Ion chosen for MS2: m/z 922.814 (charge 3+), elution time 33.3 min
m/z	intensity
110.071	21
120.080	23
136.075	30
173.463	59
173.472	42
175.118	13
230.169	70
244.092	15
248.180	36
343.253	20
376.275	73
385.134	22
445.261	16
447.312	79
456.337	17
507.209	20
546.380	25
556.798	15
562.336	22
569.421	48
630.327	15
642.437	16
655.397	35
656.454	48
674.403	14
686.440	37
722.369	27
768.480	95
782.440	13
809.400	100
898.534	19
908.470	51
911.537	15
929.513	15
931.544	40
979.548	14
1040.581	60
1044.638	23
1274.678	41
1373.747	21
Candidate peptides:
- [+229.1629]-SQPLIYLDDVQDELVSC[+57.0215]DAK[+229.1629] - confident
Molecular formula: C115[13C]8H198N26[15N]2O41S
Calculated mass: 2765.4199 Da
Intensity explained: 54%
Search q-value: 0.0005
From protein: Nucleoporin NUP84 (NUP84, G0SER9)
Species: Chaetomium thermophilum
Residues the ladder does not order: S1-Q2, P3-L4, L7-D9, Q11-L14
Annotated peaks: 809.400 -> y5; 768.480 -> b5; 447.312 -> y2; 376.275 -> y1; 230.169 -> cleaved tag; 908.470 -> y6; 1274.678 -> b9; 931.544 -> b6; 655.397 -> b4; 136.075 -> immonium Y; 722.369 -> y4; 562.336 -> y3; 1373.747 -> b10; 507.209 -> int. YLDD; 445.261 -> b2; 244.092 -> int. QD

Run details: This one is from Thermochaetoides thermophila. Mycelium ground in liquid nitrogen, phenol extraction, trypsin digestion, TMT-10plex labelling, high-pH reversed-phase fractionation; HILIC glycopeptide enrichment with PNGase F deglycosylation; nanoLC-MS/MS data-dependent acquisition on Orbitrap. Sample conditions: strain: CGMCC 3.17990; material: mycelium; medium: CCM medium; time: 3 days growth; temperature: 30, 50 and 55 °C mixed in one TMT set; fraction: 7. Protease for the digest: trypsin. How were the spectra acquired? On Q Exactive Plus, using HCD.